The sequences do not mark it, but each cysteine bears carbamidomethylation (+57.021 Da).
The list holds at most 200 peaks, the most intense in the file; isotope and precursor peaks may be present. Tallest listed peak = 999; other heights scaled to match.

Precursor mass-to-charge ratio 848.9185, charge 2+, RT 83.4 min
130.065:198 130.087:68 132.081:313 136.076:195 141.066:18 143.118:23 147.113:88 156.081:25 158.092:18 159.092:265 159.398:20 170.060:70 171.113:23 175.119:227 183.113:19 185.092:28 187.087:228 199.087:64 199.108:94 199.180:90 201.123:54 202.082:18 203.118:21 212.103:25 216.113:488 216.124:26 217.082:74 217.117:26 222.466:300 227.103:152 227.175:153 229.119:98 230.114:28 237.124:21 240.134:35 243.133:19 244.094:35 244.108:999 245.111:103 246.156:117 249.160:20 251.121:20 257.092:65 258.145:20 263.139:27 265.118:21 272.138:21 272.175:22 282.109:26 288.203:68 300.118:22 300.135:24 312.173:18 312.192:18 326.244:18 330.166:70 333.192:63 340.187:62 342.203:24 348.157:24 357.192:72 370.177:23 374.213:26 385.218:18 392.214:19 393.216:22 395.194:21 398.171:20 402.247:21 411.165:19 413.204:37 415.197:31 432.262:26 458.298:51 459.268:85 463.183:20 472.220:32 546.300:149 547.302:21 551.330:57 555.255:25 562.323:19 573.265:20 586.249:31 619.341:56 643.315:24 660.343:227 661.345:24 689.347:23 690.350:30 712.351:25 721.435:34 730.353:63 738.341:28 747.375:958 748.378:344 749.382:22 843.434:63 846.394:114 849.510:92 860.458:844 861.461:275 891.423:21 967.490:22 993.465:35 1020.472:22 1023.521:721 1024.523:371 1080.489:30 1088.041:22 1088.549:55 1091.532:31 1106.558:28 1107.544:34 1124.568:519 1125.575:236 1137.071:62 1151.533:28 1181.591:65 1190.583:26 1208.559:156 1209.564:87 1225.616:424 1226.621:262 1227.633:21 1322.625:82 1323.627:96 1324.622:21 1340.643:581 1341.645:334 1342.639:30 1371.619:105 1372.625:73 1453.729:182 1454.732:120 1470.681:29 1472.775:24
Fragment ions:
  244.108 b2
  747.375 y7
  860.458 y8
  1023.521 y9
  1340.643 y12
  1124.568 y10
  216.113 a2
  1225.616 y11
  1024.523 y9 M+1
  748.378 y7 M+1
  1341.645 y12 M+1
  861.461 y8 M+1
  159.092 immonium W
  1226.621 y11 M+1
  1125.575 y10 M+1
  660.343 y6
  175.119 y1
  136.076 immonium Y
  1453.729 y13
  546.300 y5
  1454.732 y13 M+1
  245.111 b2 M+1
  229.119 int LD
  1323.627 y12-NH3
  459.268 y4
  1322.625 y12-H2O
  217.082 int DT
  357.192 b3
  330.166 int LDT
  288.203 y2
  843.434 y8-NH3
  730.353 y7-NH3
  201.123 int LS
  1107.544 y10-NH3
  472.220 b4
  415.197 int WLD
  1342.639 y12 M+2
  1151.533 b10
  1106.558 y10-H2O
  217.117 a2 M+1
  555.255 b5-H2O
  643.315 y6-NH3
  661.345 y6 M+1
  749.382 y7 M+2
  1324.622 y12-NH3 M+1
  1227.633 y11 M+2
  265.118 int TY
  402.247 y3
  547.302 y5 M+1
  237.124 int TY-CO
  573.265 b5
  183.113 int LS-H2O
  202.082 int SN
  385.218 y3-NH3
  158.092 y1-NH3
What it could be:
1. GWLDTTYLSNSGNLR | confident, 99%
Chemical formula: C74H113N21O25 | Error: +0.5 ppm | Explained intensity: 70% | Backbone bonds with an ion: 13 of 14 | From protein: Plastid lipid-associated protein/fibrillin conserved domain-containing protein (KK1_031321, A0A151RX13) | Organism: Cajanus cajan | Order taken from the database: G1-W2

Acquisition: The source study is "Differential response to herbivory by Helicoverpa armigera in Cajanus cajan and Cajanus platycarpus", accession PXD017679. The sample was obtained from Cajanus cajan. Conditions of this sample: material: leaf. The protein sample was treated with trypsin for digestion. What were the spectra measured on? Q Exactive HF.